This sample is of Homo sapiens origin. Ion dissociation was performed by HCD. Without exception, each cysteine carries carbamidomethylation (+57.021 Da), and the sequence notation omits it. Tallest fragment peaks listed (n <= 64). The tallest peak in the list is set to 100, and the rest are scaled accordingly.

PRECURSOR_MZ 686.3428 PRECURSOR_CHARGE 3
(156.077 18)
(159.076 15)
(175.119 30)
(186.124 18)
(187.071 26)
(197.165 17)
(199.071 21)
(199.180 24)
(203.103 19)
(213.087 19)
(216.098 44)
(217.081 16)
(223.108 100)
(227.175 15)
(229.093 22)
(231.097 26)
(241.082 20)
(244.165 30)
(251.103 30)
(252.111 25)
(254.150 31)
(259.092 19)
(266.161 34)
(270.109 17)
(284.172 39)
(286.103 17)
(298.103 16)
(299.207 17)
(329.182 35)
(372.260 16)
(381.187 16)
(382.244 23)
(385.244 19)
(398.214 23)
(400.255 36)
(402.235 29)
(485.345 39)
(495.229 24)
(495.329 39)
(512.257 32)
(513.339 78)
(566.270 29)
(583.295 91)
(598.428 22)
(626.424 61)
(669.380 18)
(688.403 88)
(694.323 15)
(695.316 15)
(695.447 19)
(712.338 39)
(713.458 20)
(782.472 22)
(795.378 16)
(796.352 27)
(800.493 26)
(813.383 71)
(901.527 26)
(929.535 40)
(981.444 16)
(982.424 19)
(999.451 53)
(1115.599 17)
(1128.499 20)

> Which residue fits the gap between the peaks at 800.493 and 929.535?
The spacing of 129.042 matches glutamate (E), whose residue mass is 129.043.

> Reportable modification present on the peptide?
No, nothing to report.

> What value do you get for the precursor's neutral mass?
2056.007 Da. Working: subtract the proton mass 1.00728 from the m/z, then multiply by 3.

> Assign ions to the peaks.
159.076 -> internal-GT, 186.124 -> b2, 187.071 -> internal-EG, 199.071 -> internal-SE-18, 199.180 -> internal-IL-28, 203.103 -> internal-ET-28, 213.087 -> internal-ET-18, 217.081 -> internal-SE, 227.175 -> internal-IL, 229.093 -> internal-NN, 231.097 -> internal-ET, 241.082 -> internal-EE-18, 252.111 -> internal-NH, 259.092 -> internal-EE, 266.161 -> y2-18, 284.172 -> y2, 372.260 -> a4, 381.187 -> y3-17, 382.244 -> b4-18, 385.244 -> internal-GTIL, 398.214 -> y3, 400.255 -> b4, 485.345 -> a5, 495.229 -> y4-17, 495.329 -> b5-18, 512.257 -> y4, 513.339 -> b5, 566.270 -> y5-17, 583.295 -> y5, 598.428 -> a6, 626.424 -> b6, 694.323 -> y6-18, 695.316 -> y6-17, 695.447 -> b7-18, 712.338 -> y6, 713.458 -> b7, 782.472 -> b8-18, 795.378 -> y7-18, 796.352 -> y7-17, 800.493 -> b8, 813.383 -> y7, 929.535 -> b9, 981.444 -> y9-18, 982.424 -> y9-17, 999.451 -> y9, 1115.599 -> b11, 1128.499 -> y10

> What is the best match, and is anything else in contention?
KGTILISSEEGETEANNHK
Match probability: 99%
Other candidates: none